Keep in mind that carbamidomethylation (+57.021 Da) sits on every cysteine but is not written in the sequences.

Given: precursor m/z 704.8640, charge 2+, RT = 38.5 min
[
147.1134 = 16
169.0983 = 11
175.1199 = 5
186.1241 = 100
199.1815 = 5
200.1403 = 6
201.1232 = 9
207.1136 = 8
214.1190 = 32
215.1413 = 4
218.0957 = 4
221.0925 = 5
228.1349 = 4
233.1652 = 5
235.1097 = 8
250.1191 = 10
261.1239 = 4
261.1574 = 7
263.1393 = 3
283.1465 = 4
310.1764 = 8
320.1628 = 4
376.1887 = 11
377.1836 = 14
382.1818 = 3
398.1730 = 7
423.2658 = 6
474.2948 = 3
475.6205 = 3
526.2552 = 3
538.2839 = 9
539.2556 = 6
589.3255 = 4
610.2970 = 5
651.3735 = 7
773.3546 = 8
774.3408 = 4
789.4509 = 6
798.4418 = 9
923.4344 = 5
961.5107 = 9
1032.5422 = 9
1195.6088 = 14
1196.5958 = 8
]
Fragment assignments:
ion	m/z
y1 +K	147.1134
y2 +Y	310.1764
y3 +I	423.2658
y4 +D	538.2839
y5 +I	651.3735
y6 +F	798.4418
y7 +Y	961.5107
y8 +A	1032.5422
y9 +Y	1195.6088
b2 +NV	214.1190
b3 +Y	377.1836
a2	186.1241
int YA-CO	207.1136
int YA	235.1097
int VY	263.1393
int FID	376.1887
int YAY	398.1730
int YFID	539.2556
Best hit: NVYAYFIDIYK
Probability: 0.99
Mods: none | Calculated mass: 1407.7075 Da | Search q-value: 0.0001 | Observed mass: 1407.713 Da | Order taken from the database: N1-V2

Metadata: Sample details: organism: Plasmodium falciparum; strain: NF54; extract: streptavidin pull-down of biotinylated proteins; method: nanoLC-MS/MS Orbitrap Exploris 480 DDA positive mode. The digest was prepared with trypsin. Frag. method: HCD.